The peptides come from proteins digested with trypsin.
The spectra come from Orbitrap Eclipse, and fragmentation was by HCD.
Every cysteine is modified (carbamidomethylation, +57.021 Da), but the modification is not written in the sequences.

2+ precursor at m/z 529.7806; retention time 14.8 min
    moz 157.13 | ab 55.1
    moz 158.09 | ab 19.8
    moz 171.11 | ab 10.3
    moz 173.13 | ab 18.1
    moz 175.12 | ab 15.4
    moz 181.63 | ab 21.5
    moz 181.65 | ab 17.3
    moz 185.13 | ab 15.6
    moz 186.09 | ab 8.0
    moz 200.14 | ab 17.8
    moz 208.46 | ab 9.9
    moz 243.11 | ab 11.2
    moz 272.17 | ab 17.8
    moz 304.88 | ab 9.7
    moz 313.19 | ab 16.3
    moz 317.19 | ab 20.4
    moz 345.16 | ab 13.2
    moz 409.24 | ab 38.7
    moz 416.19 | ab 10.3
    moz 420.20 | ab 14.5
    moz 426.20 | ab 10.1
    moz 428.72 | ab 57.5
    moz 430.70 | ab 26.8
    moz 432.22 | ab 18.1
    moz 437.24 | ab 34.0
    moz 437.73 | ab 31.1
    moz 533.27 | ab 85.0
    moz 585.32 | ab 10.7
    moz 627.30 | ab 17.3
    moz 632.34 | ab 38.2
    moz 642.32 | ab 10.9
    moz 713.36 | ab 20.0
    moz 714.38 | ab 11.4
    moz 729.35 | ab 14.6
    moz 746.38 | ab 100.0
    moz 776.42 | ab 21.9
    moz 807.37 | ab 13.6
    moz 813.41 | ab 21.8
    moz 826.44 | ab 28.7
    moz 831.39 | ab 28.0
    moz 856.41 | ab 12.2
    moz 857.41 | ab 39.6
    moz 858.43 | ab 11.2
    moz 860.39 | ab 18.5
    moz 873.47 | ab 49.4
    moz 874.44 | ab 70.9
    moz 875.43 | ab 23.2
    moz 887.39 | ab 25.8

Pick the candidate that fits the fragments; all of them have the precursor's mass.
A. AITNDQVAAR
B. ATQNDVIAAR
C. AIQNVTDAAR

The answer is C.

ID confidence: 0.99
Annotated peaks: 175.12: y1+, 317.19: y3+, 432.22: y4+, 533.27: y5+, 632.34: y6+, 746.38: y7+, 874.44: y8+, 185.13: b2+, 313.19: b3+, 813.41: b8+, 158.09: y1-NH3+, 729.35: y7-NH3+, 857.41: y8-NH3+, 428.72: y8-H2O++, 157.13: a2+, 243.11: int QN